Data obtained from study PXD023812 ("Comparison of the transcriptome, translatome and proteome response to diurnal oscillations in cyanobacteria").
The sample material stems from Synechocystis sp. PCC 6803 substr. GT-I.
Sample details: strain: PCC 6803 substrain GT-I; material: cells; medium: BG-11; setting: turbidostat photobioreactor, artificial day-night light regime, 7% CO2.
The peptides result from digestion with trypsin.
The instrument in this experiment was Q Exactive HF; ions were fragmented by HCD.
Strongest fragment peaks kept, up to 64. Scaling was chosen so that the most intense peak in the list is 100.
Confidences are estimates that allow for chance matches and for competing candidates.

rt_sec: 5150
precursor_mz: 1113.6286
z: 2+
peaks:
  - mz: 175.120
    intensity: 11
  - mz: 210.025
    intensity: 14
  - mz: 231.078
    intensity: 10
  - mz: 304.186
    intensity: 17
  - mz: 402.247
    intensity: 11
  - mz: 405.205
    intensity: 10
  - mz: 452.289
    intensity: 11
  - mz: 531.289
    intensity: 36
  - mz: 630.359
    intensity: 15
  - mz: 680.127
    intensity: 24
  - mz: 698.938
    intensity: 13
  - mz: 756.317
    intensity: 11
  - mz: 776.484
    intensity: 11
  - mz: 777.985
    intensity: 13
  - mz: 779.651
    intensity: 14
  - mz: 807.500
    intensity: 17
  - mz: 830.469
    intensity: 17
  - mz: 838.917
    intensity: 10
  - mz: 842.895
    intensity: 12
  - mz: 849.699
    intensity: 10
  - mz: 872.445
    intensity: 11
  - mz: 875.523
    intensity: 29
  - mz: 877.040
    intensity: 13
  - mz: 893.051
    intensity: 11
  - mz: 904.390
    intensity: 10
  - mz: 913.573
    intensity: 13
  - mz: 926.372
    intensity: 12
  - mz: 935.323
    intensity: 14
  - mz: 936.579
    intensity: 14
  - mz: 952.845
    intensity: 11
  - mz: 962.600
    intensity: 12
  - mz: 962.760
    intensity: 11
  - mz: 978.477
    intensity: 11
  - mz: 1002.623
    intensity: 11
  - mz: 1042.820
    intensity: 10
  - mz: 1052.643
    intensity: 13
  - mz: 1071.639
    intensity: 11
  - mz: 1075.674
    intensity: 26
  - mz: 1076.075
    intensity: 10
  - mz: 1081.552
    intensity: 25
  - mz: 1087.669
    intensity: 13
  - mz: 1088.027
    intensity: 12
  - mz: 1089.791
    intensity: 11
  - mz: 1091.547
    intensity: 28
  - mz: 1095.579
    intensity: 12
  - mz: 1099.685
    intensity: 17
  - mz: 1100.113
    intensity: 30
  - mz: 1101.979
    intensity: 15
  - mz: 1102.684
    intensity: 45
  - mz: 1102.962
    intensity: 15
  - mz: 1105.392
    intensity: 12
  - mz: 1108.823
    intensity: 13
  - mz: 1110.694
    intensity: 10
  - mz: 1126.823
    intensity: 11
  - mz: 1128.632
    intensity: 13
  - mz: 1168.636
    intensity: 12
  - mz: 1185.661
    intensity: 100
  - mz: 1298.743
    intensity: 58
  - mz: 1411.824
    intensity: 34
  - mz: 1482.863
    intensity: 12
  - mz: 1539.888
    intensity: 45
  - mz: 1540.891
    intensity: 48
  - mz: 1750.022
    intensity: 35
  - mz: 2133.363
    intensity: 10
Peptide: ELFSPIGALLGGGALSIIDRLN (90%)
Molecular formula: C101H168N26O30 | Matched intensity: 37% | Cleavages seen: 10 of 21 | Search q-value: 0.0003 | From protein: GumB protein (gumB, P73198) | Protein's organism: Synechocystis sp. | Order taken from the database: E1-S4, P5-I6, G12-L15, S16-I17, I18-D19, R20-N22
Labelled peaks:
1185.661  y(12)
1298.743  y(13)
1540.891  y(16) isotope
1539.888  y(16)
1750.022  y(18)
1411.824  y(14)
875.523  y(18)^2
830.469  y(7)
630.359  y(5)
1128.632  y(11)
1168.636  y(12)-NH3
1482.863  y(15)
452.289  int PIGAL
402.247  y(3)